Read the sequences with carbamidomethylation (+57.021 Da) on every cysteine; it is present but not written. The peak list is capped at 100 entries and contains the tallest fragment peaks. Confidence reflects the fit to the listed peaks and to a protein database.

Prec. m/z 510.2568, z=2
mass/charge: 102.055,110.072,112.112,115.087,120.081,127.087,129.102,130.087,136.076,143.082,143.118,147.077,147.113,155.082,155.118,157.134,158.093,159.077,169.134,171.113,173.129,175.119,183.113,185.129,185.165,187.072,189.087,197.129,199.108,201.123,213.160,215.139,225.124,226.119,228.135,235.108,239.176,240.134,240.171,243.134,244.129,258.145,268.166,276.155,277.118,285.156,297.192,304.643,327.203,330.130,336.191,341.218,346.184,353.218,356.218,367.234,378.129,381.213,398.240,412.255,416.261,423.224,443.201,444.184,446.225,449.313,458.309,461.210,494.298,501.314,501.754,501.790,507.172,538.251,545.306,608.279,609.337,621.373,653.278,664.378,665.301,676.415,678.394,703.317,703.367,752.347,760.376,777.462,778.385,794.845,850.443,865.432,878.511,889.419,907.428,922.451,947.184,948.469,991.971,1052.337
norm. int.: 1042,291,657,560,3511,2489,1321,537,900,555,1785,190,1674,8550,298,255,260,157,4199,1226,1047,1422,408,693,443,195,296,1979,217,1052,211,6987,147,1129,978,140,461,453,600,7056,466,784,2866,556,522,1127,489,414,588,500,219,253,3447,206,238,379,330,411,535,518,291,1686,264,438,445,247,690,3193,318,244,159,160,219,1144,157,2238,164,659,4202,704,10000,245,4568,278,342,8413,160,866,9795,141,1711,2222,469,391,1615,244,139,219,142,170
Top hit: [+26.0157]-AGLVDDFEK, likely
Precursor neutral mass: 1018.499 Da
Annotation:
y1	147.113
y2	276.155
y3	423.224
y4	538.251
y5	653.278
y6	752.347
y7	865.432
y8	922.451
b2	155.082
b3	268.166
b4	367.234
y1-18	129.102
y1-17	130.087
y2-18	258.145
a2	127.087
a3	240.171
internal VDD	330.130
internal DDF	378.129
internal DDFE	507.172
imm(E)	102.055
imm(F)	120.081

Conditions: The sample under study is from Homo sapiens. Sample details: strain: HEK293; material: cell lysate pull-down (bound fraction); extract: nanotrap immunoprecipitation. Digestion protease: trypsin. Data acquired on Q Exactive HF. Fragments with a clear isotope pattern were recalculated as singly charged ions.